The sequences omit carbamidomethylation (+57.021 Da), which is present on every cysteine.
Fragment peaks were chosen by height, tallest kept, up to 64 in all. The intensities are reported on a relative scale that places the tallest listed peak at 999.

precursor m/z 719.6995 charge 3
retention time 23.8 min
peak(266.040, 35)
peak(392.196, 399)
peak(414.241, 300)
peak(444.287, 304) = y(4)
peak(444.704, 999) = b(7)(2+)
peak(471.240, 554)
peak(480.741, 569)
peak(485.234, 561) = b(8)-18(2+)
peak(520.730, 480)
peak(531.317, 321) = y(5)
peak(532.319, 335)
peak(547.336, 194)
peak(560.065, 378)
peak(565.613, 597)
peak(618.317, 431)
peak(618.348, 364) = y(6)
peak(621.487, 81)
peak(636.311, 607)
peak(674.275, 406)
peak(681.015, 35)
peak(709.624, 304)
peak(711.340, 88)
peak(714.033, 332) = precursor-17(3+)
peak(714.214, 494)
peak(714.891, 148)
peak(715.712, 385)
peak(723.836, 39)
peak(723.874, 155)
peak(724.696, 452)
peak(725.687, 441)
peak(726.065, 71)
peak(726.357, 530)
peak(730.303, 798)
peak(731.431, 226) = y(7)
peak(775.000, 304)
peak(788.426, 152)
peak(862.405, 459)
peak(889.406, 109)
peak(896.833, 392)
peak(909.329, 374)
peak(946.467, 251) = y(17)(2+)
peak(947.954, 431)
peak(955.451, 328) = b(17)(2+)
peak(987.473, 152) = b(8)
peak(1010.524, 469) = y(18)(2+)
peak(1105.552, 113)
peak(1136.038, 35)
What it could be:
1. HKVYACEVTH[+15.9949]QGLSSPVTK	likely, 70%
Neutral mass: 2156.077 Da

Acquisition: The protease used was trypsin. Which instrument? Q Exactive.